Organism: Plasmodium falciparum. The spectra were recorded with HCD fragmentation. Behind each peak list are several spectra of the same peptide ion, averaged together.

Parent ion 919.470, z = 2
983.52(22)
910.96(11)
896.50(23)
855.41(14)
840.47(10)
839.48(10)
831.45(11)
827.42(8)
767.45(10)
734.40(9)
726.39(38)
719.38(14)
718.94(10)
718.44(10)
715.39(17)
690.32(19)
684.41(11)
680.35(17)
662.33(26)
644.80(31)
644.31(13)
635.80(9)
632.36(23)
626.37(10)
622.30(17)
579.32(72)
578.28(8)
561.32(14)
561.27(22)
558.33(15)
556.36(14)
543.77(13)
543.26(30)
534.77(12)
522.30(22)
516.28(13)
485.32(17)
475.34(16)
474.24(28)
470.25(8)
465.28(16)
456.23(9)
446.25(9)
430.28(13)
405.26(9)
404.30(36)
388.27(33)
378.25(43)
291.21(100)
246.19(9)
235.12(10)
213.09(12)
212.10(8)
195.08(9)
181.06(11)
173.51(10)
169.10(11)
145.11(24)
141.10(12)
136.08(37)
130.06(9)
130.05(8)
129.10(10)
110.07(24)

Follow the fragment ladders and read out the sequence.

The neutral mass of the precursor (m/z 919.470, 2+) is 1836.925 Da.

y-ion ladder, read starting at the C-terminus, from H2O plus a proton (19.018):
y1 291.21: +272.19 = K(+144.10)
y2 378.25: +87.04 = S
y3 465.28: +87.03 = S
y4 522.30: +57.02 = G
y5 579.32: +57.02 = G
y6 726.39: +147.07 = F
y7 839.48: +113.09 = L/I
y8 896.50: +57.02 = G
y9 983.52: +87.02 = S
Step from the last y ion to MH+: 854.41 = a gap that this step does not resolve

b series (read from the N-terminus; start 1.007, a proton):
b 474.24: +473.23 = a gap that this step does not resolve
b 561.27: +87.03 = S
b 855.41: +294.14 = possibly F + F

Putting the steps together: <473.23>S<294.14>SGLFGGSSK[+144.1021]. This is not a full sequence. Mass does not tell L from I, so L stands for either.

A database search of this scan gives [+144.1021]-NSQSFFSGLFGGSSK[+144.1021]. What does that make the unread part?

[+144.1021]-NSQ weighs 473.236, for the gap of 473.23.
FF weighs 294.137, for the gap of 294.14.
Whole peptide: calculated 1836.925 Da, measured 1836.925.

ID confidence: almost certain
Annotation: 145.11 (cleaved tag) | 291.21 (y1) | 378.25 (y2) | 446.25 (a3) | 456.23 (b3-H2O) | 465.28 (y3) | 474.24 (b3) | 522.30 (y4) | 543.26 (b4-H2O) | 561.27 (b4) | 579.32 (y5) | 690.32 (b5-H2O) | 726.39 (y6) | 827.42 (a6) | 839.48 (y7) | 840.47 (y7 isotope) | 855.41 (b6) | 896.50 (y8) | 910.96 (precursor-NH3++) | 983.52 (y9)